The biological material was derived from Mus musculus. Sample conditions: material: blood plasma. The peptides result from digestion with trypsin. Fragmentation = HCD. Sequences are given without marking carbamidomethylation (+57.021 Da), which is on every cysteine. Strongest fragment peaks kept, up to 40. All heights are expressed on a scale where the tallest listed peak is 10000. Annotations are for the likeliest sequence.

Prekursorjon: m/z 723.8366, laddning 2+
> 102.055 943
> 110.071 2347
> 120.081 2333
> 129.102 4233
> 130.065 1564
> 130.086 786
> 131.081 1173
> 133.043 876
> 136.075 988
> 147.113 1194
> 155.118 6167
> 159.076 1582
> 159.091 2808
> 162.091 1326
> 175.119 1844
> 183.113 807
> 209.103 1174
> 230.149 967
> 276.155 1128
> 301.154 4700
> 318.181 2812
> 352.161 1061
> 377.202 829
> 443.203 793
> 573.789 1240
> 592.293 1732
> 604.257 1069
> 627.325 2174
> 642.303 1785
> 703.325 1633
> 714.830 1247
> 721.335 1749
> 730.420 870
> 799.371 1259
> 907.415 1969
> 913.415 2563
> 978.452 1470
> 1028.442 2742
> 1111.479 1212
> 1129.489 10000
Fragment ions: 175.119 [y1 +R], 627.325 [y5], 799.371 [y7 +GD], 913.415 [y8 +N], 1028.442 [y9 +D], 1129.489 [y10 +T], 318.181 [b2 +[+26.0157]-YK], 1111.479 [y10-H2O], 301.154 [b2-NH3], 162.091 [a1], 714.830 [precursor-H2O(2+)], 131.081 [internal-AS-CO], 159.076 [internal-AS], 230.149 [internal-KT], 120.081 [imm F], 136.075 [imm Y]
Leading candidate: [+26.0157]-YKTDNGDFASFR - low
Measured neutral mass: 1445.659 Da